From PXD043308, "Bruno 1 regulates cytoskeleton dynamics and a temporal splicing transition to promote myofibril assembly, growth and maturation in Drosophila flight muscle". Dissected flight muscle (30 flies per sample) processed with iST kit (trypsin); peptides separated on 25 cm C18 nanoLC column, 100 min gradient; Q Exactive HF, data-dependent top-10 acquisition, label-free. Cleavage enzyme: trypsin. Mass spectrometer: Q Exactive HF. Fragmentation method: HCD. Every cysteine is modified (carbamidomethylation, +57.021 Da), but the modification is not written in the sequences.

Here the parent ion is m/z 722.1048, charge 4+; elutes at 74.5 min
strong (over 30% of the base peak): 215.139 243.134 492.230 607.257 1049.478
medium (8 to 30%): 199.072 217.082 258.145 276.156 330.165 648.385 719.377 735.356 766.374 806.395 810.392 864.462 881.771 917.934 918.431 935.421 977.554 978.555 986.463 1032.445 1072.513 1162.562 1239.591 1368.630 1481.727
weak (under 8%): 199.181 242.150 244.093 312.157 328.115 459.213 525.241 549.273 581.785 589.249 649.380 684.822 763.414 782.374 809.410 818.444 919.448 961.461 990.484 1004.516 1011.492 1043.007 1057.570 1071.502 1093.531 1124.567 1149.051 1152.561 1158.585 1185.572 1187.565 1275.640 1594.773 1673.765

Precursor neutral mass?
The value is 2884.390 Da, the product of (m/z − 1.00728) and 4.

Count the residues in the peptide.
Residues: 25.

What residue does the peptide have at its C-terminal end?
That is lysine (K).

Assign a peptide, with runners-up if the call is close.
1) LESELQTLHSDLDELLNEAKN[Deamidated]SEEK, secure, 98%

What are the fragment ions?
y2 = 276.16, y4 = 492.23, y5 = 607.26, y6 = 735.36, y7 = 806.40, y8 = 935.42, y9 = 1049.48, y9^2 = 525.24, y10 = 1162.56, y10^2 = 581.79, y11 = 1275.64, y16^2 = 917.93, y17^2 = 986.46, y18^2 = 1043.01, y19^2 = 1093.53, y23^3 = 881.77, b2 = 243.13, b3 = 330.17, b4 = 459.21, b13 = 1481.73, y2-H2O = 258.15, y5-H2O = 589.25, y9-NH3 = 1032.45, y20-NH3^2 = 1149.05, b3-H2O = 312.16, a2 = 215.14, ES-H2O internal = 199.07, ES internal = 217.08, LQ internal = 242.15, NE internal = 244.09, y16^2 M+1 = 918.43

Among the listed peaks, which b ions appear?
b2, b3, b4 and b13.